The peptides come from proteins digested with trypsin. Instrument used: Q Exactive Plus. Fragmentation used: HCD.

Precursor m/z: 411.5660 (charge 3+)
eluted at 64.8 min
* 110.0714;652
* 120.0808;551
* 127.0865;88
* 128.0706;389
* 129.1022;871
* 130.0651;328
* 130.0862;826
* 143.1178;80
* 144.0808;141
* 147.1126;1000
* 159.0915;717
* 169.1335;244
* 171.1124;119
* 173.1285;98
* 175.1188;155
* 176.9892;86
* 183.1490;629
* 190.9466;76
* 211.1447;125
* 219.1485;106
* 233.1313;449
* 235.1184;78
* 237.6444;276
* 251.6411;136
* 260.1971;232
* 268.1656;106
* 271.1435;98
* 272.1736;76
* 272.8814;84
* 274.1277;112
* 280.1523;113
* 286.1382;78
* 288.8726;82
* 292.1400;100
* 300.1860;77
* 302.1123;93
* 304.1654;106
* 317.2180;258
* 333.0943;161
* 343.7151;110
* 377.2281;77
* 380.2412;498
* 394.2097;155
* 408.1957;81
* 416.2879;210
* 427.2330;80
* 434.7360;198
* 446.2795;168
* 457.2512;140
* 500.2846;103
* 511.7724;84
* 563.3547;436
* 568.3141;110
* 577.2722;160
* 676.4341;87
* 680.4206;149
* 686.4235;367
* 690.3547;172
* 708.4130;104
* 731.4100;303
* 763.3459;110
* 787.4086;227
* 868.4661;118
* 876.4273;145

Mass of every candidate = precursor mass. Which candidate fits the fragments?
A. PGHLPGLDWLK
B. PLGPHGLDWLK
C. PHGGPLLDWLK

The answer is PLGPHGLDWLK, option B. Matched b and y ions stand at 10 for A, 14 for B and 9 for C.

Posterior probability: 0.99
Annotated peaks: y1 (147.11), y2 (260.20), y3 (446.28), y6 (731.41), y7 (868.47), y7++ (434.74), y9++ (511.77), y10++ (568.31), b2 (211.14), b3 (268.17), b5++ (251.64), b6++ (280.15), b8 (787.41), b8++ (394.21), y1-H2O (129.10), y1-NH3 (130.09), b6-H2O++ (271.14), a2 (183.15), int(LG-CO) (143.12), int(LG) (171.11), int(PH) (235.12), int(GLD) (286.14), int(GPH) (292.14), int(DW) (302.11), imm H (110.07), imm W (159.09)